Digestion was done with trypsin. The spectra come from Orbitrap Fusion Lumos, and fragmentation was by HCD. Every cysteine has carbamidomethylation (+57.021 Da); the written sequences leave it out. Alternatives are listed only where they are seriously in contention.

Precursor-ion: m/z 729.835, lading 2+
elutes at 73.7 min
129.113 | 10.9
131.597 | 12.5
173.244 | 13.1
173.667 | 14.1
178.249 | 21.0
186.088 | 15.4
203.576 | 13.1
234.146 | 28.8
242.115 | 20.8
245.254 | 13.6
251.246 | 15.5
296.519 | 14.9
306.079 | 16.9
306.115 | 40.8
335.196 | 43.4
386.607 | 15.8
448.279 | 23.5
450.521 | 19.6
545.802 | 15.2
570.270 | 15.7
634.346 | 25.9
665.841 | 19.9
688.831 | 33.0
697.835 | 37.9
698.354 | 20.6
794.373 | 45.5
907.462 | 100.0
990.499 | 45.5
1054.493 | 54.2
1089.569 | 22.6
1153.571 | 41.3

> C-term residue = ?
Residue: lysine (K).

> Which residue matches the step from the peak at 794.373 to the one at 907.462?
Subtraction gives 113.089, which matches the residue mass of leucine or isoleucine (L/I) (113.084).

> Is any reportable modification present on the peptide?
Yes, this peptide carries oxidation on M3 and oxidation on M5.

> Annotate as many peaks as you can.
y2 +SK = 234.146, y3 +T = 335.196, y4 +I = 448.279, y6 +GE = 634.346, y7 +C = 794.373, y8 +L = 907.462, y9 +M[Oxidation] = 1054.493, y10 +V = 1153.571, b3 +TGM[Oxidation] = 306.115, y9-CH4SO = 990.499, y10-CH4SO = 1089.569, b3-CH4SO = 242.115

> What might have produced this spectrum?
TGM[Oxidation]VM[Oxidation]LCGEITSK
Est. probability: 0.99
Alternatives: nothing close

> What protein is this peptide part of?
Probable S-adenosylmethionine synthase 1 (sams-1, O17680), residues 49 to 61.

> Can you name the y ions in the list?
y2, y3, y4, y6, y7, y8, y9 and y10.